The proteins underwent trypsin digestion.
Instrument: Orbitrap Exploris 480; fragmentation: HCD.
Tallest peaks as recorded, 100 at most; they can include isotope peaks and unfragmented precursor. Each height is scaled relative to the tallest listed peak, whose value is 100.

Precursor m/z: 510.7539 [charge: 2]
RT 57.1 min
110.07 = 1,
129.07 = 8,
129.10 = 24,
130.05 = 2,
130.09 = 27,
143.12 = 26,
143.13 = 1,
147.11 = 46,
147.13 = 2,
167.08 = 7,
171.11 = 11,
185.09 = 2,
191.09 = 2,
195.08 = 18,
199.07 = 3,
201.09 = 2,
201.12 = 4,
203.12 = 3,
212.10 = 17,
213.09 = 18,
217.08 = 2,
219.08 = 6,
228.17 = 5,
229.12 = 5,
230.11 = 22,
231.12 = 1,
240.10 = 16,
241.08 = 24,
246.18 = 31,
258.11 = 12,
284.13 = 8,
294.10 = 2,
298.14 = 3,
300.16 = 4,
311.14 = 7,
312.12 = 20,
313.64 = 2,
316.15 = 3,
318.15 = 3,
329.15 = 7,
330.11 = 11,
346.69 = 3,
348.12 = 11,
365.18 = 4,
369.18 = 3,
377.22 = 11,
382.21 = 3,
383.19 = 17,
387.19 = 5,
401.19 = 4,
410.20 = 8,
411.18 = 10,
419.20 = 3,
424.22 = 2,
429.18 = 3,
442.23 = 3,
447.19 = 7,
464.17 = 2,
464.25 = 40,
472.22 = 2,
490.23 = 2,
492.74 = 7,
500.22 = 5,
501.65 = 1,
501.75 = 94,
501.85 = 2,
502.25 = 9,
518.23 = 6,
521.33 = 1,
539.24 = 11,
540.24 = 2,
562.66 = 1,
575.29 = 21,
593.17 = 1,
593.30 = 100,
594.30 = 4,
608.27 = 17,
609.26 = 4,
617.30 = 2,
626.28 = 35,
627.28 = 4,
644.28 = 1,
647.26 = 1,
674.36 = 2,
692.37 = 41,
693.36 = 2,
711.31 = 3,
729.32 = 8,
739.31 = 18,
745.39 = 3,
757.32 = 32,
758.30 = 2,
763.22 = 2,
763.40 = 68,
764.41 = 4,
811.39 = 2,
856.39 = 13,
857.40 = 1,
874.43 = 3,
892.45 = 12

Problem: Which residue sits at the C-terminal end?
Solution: Lysine (K).

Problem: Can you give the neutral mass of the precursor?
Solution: In daltons, 1019.493, from (m/z − 1.00728) × 2.

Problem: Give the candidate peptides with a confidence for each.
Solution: QEAVESMVK, probability 99%

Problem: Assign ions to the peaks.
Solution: 129.10: y1-H2O+ | 130.09: y1-NH3+ | 143.12: int AV-CO | 147.11: y1+ | 171.11: int AV | 191.09: int SM-CO | 199.07: int ES-H2O | 201.09: int EA | 201.12: int VE-CO | 203.12: int MV-CO | 217.08: int ES | 219.08: int SM | 228.17: y2-H2O+ | 229.12: int VE | 230.11: a2+ | 231.12: int MV | 240.10: b2-H2O+ | 241.08: b2-NH3+ | 246.18: y2+ | 258.11: b2+ | 298.14: int VES-H2O | 300.16: int EAV | 311.14: b3-H2O+ | 312.12: b3-NH3+ | 316.15: int VES | 318.15: int SMV | 329.15: b3+ | 330.11: int ESM-H2O | 346.69: y6++ | 348.12: int ESM | 377.22: y3+ | 387.19: int AVES | 410.20: b4-H2O+ | 411.18: b4-NH3+ | 447.19: int VESM | 464.25: y4+ | 501.75: parent-H2O++ | 502.25: parent-H2O++ 13C | 539.24: b5-H2O+ | 575.29: y5-H2O+ | 593.30: y5+ | 594.30: y5+ 13C | 626.28: b6-H2O+ | 627.28: b6-H2O+ 13C | 692.37: y6+ | 693.36: y6+ 13C | 745.39: y7-H2O+ | 757.32: b7-H2O+ | 758.30: b7-NH3+ | 763.40: y7+ | 764.41: y7+ 13C | 856.39: b8-H2O+ | 892.45: y8+

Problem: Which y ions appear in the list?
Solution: y1, y2, y3, y4, y5, y6, y7 and y8.

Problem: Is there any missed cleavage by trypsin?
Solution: None.

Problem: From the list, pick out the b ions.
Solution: b2 and b3.

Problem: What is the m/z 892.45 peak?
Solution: The peak at m/z 892.45 is y8+: the last 8 residues (EAVESMVK), charge 1+.